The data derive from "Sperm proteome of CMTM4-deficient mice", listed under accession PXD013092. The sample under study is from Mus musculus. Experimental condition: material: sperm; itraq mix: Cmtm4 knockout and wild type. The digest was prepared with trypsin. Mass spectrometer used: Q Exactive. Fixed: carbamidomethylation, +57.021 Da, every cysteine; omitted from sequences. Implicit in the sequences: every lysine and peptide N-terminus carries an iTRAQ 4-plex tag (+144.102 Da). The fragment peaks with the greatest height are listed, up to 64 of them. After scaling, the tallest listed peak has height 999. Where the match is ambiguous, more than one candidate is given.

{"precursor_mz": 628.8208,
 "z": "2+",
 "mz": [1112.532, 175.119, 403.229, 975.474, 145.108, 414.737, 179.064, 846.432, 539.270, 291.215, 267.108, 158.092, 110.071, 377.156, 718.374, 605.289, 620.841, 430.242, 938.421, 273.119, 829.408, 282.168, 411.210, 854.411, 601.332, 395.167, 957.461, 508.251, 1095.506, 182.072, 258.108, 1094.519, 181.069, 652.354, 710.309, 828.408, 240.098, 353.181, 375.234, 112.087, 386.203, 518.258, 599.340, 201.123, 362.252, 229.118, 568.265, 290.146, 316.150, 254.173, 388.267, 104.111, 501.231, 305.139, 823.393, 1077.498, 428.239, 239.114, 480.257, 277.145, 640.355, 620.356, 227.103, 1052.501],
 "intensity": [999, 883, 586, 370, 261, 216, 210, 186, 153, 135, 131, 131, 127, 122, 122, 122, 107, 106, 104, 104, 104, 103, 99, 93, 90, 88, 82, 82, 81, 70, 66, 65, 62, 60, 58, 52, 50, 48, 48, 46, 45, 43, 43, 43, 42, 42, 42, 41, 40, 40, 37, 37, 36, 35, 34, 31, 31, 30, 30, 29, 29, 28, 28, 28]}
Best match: HEQISDLDR
Confidence: 99%
Next best: -
Molecular formula: C49[13C]3H85N16[15N]O19
Intensity explained: 54%
Cleavages seen: 8 of 8
Taxon: Mus musculus
Order not shown by the fragments: none
Fragment assignments: 175.119 = y1 | 403.229 = y3 | 975.474 = y8 | 145.108 = whole tag | 846.432 = y7 | 539.270 = b3 | 158.092 = y1-NH3 | 110.071 = imm. H | 718.374 = y6 | 605.289 = y5 | 273.119 = y2-NH3 | 829.408 = y7-NH3 | 282.168 = b1 | 411.210 = b2 | 854.411 = b6 | 957.461 = y8-H2O | 258.108 = internal EQ | 652.354 = b4 | 240.098 = internal EQ-H2O | 112.087 = imm. R-NH3 | 386.203 = y3-NH3 | 518.258 = y4 | 201.123 = internal IS | 229.118 = internal DL | 290.146 = y2 | 316.150 = internal ISD | 254.173 = a1 | 501.231 = y4-NH3